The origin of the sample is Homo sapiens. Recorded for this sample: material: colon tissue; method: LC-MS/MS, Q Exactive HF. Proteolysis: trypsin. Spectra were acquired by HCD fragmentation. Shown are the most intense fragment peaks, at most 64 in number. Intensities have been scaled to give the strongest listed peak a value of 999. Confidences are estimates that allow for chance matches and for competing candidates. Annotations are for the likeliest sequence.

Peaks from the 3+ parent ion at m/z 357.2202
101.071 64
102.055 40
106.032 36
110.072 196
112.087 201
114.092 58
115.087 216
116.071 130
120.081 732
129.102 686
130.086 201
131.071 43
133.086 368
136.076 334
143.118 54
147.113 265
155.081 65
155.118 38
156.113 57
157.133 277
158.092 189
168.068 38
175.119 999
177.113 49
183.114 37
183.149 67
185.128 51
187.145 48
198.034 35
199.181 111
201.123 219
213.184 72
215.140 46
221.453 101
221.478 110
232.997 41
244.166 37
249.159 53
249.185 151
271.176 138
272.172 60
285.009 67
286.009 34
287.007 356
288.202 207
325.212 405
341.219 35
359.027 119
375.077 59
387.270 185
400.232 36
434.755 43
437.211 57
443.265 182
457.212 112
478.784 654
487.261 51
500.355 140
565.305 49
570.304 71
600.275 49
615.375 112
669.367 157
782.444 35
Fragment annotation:
112.087: imm(R-NH3)
157.133: a2+
158.092: y1-NH3+
175.119: y1+
185.128: b2+
271.176: a3+
288.202: y2+
387.270: y3+
434.755: y7-NH3++
443.265: y7++
457.212: internal-ANRD
478.784: y8++
500.355: y4+
570.304: b5+
615.375: y5+
782.444: b7+
Putative peptide: LANRDLVLR (secure)
Precursor error: -1.5 ppm; Explained intensity: 36%; Cleavages seen: 7 of 8; Protein match: Acyl-CoA dehydrogenase family member 10 (ACAD10, Q6JQN1); Protein positions: 304-312; Species: Homo sapiens; Measured neutral mass: 1068.639 Da